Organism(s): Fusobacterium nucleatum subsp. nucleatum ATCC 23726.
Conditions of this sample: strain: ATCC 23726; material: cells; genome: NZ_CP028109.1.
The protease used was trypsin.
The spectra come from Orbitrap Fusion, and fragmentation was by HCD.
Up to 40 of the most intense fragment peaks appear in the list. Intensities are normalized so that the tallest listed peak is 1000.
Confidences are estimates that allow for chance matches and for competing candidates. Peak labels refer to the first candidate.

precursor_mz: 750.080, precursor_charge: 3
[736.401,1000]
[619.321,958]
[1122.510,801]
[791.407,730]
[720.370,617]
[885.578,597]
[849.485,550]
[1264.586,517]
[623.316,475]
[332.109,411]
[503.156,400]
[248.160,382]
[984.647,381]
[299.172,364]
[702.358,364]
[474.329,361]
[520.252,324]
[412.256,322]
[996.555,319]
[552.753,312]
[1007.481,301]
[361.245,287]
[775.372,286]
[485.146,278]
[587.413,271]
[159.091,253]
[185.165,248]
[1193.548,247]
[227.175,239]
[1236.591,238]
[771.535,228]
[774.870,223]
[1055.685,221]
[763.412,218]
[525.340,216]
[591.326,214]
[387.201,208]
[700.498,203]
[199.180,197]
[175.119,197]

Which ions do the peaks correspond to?
248.160 is y2, 361.245 is y3, 474.329 is y4, 587.413 is y5, 700.498 is y6, 771.535 is y7, 885.578 is y8, 984.647 is y9, 1055.685 is y10, 520.252 is b4, 619.321 is b5, 720.370 is b6, 791.407 is b7, 1007.481 is b9, 1122.510 is b10, 1193.548 is b11, 1264.586 is b12, 774.870 is b15++, 702.358 is b6-H2O, 387.201 is b7-H2O++, 552.753 is b10-H2O++, 591.326 is a5, 763.412 is a7, 1236.591 is a12, 199.180 is LL-CO internal, 227.175 is LL internal, 299.172 is NAL internal, 332.109 is TDD internal, 412.256 is NALL internal, 775.372 is b15++ iso1

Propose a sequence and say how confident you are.
RAEYVTATDDAAVNALLLLTK - secure

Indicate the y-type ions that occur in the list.
y2, y3, y4, y5, y6, y7, y8, y9 and y10.

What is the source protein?
Tryptophan synthase beta chain (trpB, D5R9Y6), residues 346 to 366.